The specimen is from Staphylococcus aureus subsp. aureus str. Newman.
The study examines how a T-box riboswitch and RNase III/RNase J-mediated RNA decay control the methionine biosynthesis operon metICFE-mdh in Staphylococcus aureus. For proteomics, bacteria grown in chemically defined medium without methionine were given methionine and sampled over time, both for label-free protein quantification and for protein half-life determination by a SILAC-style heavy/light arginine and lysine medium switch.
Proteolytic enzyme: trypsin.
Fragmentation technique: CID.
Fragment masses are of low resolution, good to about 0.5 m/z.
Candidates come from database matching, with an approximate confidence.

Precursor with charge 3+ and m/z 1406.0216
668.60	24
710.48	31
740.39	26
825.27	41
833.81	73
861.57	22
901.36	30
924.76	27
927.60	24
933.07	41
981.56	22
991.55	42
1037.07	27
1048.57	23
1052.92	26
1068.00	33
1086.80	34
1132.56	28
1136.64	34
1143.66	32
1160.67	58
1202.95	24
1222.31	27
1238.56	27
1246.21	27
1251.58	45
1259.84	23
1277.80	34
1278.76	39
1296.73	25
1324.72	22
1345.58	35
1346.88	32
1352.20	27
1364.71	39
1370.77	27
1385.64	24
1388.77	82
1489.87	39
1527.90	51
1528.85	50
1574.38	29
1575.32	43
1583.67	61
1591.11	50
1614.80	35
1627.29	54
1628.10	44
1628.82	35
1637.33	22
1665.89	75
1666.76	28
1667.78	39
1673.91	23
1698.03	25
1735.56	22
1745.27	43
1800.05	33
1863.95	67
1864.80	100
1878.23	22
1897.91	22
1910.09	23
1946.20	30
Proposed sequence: not identified
Neutral mass: 4215.043 Da